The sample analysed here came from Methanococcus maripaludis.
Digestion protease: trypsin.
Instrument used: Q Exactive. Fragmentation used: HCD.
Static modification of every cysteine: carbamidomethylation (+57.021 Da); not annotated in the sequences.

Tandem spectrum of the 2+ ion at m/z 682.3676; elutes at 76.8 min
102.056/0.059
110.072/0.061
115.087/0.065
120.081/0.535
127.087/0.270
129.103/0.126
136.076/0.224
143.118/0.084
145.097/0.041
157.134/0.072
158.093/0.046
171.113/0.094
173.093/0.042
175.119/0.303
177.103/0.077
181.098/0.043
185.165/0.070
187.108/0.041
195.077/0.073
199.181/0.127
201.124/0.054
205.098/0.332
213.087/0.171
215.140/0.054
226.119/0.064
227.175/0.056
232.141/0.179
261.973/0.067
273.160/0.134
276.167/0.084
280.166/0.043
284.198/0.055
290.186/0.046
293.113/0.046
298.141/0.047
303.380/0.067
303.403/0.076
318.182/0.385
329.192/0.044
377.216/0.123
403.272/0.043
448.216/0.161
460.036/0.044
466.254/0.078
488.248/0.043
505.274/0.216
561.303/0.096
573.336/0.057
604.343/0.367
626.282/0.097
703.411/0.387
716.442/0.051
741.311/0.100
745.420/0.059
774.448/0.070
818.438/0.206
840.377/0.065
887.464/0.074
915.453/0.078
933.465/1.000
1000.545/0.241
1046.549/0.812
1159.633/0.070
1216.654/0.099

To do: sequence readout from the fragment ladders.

The precursor's neutral mass is 1362.721 Da, given m/z 682.3676 and charge 2+.

y series (read from the C-terminus; start 19.018, water plus a proton):
y1 175.119: +156.101 = R
y2 276.167: +101.048 = T
y3 377.216: +101.049 = T
y4 505.274: +128.058 = Q
y5 604.343: +99.069 = V
y6 703.411: +99.068 = V
y7 818.438: +115.027 = D
y8 933.465: +115.027 = maybe D
y9 1046.549: +113.084 = L/I
y10 1159.633: +113.084 = L/I
y11 1216.654: +57.021 = G
Step from the last y ion to MH+: 147.07 = F

From the N-terminus, the b series, with one proton (1.007) as its origin:
b2 205.098: +204.091 = a gap, perhaps F + G
b3 318.182: +113.084 = L/I

Partial sequence: FGLL[115.027]DVVQTTR. Each L may be isoleucine.

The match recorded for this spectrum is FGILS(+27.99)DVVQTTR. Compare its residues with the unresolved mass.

115.027 Da is S(+27.99), whose residues add up to 115.027.
Total: 1362.714 Da calculated, 1362.721 Da from the precursor.

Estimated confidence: highly likely, 90%
What each peak is: 120.081 is F immonium; 143.118 is int(GI-28); 158.093 is y(1)-17; 171.113 is int(GI); 175.119 is y(1); 177.103 is a(2); 199.181 is int(IL-28); 205.098 is b(2); 227.175 is int(IL); 276.167 is y(2); 284.198 is int(GIL); 290.186 is a(3); 318.182 is b(3); 377.216 is y(3); 488.248 is y(4)-17; 505.274 is y(4); 604.343 is y(5); 703.411 is y(6); 818.438 is y(7); 915.453 is y(8)-18; 933.465 is y(8); 1046.549 is y(9); 1159.633 is y(10); 1216.654 is y(11)